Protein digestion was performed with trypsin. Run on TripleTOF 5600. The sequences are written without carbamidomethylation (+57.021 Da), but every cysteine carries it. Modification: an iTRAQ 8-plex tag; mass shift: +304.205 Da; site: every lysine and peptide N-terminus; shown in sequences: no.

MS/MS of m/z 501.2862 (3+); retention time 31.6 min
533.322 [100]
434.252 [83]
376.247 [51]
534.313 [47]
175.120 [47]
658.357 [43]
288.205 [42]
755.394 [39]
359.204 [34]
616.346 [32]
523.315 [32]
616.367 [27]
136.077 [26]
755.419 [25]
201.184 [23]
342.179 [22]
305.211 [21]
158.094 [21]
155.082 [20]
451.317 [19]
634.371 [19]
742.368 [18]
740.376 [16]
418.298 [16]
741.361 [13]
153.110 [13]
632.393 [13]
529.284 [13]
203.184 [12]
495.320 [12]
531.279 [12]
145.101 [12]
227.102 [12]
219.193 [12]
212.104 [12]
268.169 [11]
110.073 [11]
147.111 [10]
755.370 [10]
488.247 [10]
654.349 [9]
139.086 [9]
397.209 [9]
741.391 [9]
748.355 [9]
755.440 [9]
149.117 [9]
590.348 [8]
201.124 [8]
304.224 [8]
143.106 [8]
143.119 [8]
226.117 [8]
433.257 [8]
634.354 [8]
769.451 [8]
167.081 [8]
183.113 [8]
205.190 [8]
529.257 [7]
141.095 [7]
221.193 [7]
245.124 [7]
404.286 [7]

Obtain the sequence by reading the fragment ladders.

The precursor is at m/z 501.2862, its charge is 3+, and its neutral mass is 1500.837 Da.

y fragments, read from the C-terminus, starting with one water and one proton (19.018):
y1 175.120: +156.102 = R
y3 359.204: +184.084 = perhaps P + S (order unknown)
y4 488.247: +129.043 = E
y6 658.357: +170.110 = perhaps A + V, or G + L/I (order unknown)
y7 755.394: +97.037 = P
Subtracting the last y ion from MH+: 746.45 = unidentified residues

b ions: N-terminus first, starting mass one proton (1.007):
b1 434.252: +433.245 = E with the terminal +304.21
b2 533.322: +99.070 = V
b3 634.371: +101.049 = T

Across the two ladders, b 634.371 to the complement of y 755.394: 113.09 = L/I

The steps fix EVTLP{170.110}E{184.084}R, where a mass stands for residues that they leave open. I and L are not distinguished.

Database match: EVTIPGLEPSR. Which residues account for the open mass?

170.110 Da is GL, whose residues add up to 170.106.
184.084 Da is PS, whose residues add up to 184.085.
The peptide's calculated mass is 1500.845 Da.

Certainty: confident, 99%
Marked peaks:
y1	175.120
y3	359.204
y4	488.247
y6	658.357
y7	755.394
b1	434.252
b2	533.322
b3	634.371
y1-NH3	158.094
y2-NH3	245.124
y3-NH3	342.179
b3-H2O	616.367
PGLE internal	397.209
cleaved tag	305.211